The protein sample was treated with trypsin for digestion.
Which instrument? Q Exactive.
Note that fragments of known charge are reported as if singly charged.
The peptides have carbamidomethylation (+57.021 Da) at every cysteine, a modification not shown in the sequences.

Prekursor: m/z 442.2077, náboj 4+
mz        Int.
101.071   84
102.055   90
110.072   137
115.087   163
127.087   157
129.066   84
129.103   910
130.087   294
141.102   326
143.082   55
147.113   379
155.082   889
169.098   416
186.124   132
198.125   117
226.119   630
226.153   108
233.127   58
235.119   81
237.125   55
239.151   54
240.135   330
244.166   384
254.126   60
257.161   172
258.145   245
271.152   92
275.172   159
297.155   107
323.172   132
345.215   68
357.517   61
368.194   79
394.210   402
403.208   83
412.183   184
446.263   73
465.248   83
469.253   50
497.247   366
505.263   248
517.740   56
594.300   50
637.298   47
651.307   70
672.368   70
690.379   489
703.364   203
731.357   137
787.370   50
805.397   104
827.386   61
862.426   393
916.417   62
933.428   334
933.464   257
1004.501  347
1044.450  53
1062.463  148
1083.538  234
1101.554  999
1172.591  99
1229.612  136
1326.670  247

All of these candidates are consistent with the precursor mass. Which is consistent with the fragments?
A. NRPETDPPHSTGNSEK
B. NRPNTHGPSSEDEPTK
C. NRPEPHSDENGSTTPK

Answer: C

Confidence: near certain
Labelled peaks:
147.113 y1
244.166 y2
345.215 y3
446.263 y4
271.152 b2
497.247 b4
594.300 b5
731.357 b6
933.428 b8
1062.463 b9
129.103 y1-18
130.087 y1-17
258.145 y5-18^2
254.126 b2-17
1044.450 b9-18
469.253 a4
703.364 a6
102.055 imm. E
110.072 imm. H